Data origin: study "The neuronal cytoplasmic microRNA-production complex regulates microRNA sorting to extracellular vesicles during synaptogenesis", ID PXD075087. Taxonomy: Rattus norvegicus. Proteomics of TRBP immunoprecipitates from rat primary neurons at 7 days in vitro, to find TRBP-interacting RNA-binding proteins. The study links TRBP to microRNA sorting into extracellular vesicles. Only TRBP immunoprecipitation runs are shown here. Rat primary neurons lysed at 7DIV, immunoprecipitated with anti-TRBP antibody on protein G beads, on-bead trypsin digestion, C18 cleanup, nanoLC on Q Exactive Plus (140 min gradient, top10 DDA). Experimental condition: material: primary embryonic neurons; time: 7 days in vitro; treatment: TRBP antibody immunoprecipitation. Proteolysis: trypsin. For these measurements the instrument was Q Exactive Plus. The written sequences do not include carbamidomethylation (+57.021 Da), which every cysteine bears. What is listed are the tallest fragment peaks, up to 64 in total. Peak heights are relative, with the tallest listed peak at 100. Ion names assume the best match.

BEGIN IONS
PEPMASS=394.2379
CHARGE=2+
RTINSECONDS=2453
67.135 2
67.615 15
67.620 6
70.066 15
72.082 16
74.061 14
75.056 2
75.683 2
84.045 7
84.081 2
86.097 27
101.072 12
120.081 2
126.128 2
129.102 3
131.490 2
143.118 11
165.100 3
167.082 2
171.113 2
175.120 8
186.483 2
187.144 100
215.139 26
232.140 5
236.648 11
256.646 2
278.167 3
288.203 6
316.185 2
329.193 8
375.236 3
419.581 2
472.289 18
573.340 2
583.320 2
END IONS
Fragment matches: 175.120 -> y1 +R, 288.203 -> y2 +L, 375.236 -> y3 +S, 472.289 -> y4 +P, 236.648 -> y4^2, 573.340 -> y5 +T, 215.139 -> b2 +TL, 316.185 -> b3 +T, 278.167 -> y5-18^2, 74.061 -> a1, 187.144 -> a2, 70.066 -> imm P, 86.097 -> imm L/I
Best match: TLTPSLR, 98%
Modifications: none
Theoretical neutral mass: 786.4600 Da
Mass error: +1.6 ppm
Backbone bonds with an ion: 5 of 6
Observed mass: 786.461 Da
Residues the ladder does not order: T1-L2